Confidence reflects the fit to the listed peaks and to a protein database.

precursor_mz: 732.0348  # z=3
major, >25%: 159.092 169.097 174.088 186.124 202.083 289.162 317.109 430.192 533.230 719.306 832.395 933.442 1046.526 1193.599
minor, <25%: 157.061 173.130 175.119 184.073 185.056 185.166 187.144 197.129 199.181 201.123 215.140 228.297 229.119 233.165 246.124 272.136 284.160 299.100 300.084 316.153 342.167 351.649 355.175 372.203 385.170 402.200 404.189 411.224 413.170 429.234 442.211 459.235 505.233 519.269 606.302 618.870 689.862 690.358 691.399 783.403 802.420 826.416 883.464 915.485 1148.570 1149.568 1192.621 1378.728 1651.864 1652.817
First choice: NSDLISWK(cm)FITLWENNR
ID confidence: more likely than not, 75%
Also possible: none of these - less likely, 25%
Observed mass: 2193.083 Da
Assignments: 175.119 = y1; 289.162 = y2; 1192.621 = y9; 1378.728 = y10; 689.862 = y10²⁺; 826.416 = y12²⁺; 202.083 = b2; 317.109 = b3; 430.192 = b4; 1149.568 = b9; 272.136 = y2-NH3; 184.073 = b2-H2O; 185.056 = b2-NH3; 299.100 = b3-H2O; 300.084 = b3-NH3; 413.170 = b4-NH3; 174.088 = a2; 402.200 = a4; 316.153 = int(SDL); 429.234 = int(SDLI); 159.092 = imm. W; 690.358 = y10²⁺ isotope

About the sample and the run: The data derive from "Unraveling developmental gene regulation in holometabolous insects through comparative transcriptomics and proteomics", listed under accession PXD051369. The material is from Bombyx mori. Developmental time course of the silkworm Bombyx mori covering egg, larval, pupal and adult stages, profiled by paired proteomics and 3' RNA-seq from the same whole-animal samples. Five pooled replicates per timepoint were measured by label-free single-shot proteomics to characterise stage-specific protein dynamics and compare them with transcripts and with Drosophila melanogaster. The sample: material: whole animal; time: egg, freshly laid (white); stage: egg. Enzyme used for proteolysis: trypsin. Fragmentation by HCD; spectra measured on Orbitrap Exploris 480.